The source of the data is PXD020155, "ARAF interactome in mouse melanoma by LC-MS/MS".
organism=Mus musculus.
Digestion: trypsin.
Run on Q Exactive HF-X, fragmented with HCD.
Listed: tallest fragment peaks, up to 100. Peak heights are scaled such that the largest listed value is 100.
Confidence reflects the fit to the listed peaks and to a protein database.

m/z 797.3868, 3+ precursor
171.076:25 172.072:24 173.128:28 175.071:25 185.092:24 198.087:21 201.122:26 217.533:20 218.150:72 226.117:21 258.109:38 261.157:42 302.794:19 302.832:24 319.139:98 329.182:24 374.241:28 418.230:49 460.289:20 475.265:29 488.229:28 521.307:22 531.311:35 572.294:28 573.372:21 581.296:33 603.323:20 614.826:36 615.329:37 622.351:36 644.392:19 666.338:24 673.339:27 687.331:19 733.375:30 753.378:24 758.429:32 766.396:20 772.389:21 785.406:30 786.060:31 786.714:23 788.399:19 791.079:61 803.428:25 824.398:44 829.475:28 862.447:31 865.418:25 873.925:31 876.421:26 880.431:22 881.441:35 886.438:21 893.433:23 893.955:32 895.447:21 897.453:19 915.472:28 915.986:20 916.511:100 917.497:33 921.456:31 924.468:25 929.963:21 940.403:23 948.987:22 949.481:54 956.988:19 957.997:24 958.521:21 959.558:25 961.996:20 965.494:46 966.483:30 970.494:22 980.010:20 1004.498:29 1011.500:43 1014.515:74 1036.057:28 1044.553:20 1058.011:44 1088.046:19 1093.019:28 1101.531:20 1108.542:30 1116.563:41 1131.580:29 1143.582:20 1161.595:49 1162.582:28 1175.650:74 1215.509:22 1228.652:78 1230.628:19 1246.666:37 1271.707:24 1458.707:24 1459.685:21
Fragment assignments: 175.071 [b2], 258.109 [b3-18], 261.157 [y2], 329.182 [LSQ internal], 374.241 [y3], 521.307 [y4], 614.826 [y11-18^2+], 615.329 [y11-17^2+], 622.351 [y5], 733.375 [y6-17], 921.456 [y16^2+], 956.988 [y17^2+], 965.494 [y8], 1014.515 [y18^2+], 1058.011 [y19^2+], 1108.542 [y20^2+], 1175.650 [y10], 1215.509 [b12], 1228.652 [y11-18], 1246.666 [y11]
Ranking:
- SSTSDALDTHEAPLSQQTFLNK, probability 0.99
Mods: none
Elemental formula: C101H160N28O39
Calculated monoisotopic mass: 2389.1397 Da
Precursor error: -0.5 ppm
Bonds covered: 12 of 21
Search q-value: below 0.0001
Organism: Mus musculus
Measured neutral mass: 2389.139 Da
Residues the ladder does not order: L7-E11, P13-L14, S15-Q17, N21-K22